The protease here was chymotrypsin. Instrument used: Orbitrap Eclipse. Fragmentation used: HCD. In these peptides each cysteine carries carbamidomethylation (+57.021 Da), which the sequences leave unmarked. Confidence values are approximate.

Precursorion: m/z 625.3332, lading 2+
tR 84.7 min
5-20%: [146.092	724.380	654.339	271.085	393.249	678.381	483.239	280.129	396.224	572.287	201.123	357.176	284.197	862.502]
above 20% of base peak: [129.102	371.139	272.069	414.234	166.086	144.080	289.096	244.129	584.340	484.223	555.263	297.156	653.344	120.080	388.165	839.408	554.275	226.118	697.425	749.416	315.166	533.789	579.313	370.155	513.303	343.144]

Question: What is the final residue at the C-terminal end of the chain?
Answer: Phenylalanine, symbol F.

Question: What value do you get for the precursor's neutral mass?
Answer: Neutral mass = 2 × (m/z − 1.00728) = 1248.652 Da.

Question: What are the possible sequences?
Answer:
- QCVIAVADKVF [confident]

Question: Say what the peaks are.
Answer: y1+ 166.086 | y3+ 393.249 | y5+ 579.313 | y6+ 678.381 | y7+ 749.416 | y8+ 862.502 | b2+ 289.096 | b3+ 388.165 | b5+ 572.287 | b2-H2O+ 271.085 | b2-NH3+ 272.069 | b3-H2O+ 370.155 | b3-NH3+ 371.139 | b4-H2O+ 483.239 | b4-NH3+ 484.223 | b5-H2O+ 554.275 | b5-NH3+ 555.263 | b6-H2O+ 653.344 | b7-H2O+ 724.380 | b8-H2O+ 839.408 | b10-H2O++ 533.789 | DK internal 244.129 | VIA internal 284.197 | ADK internal 315.166 | AVAD internal 357.176 | VADK internal 414.234 | imm. F 120.080

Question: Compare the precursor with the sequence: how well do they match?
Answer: Error -1.4 ppm vs. calculated m/z 625.3341.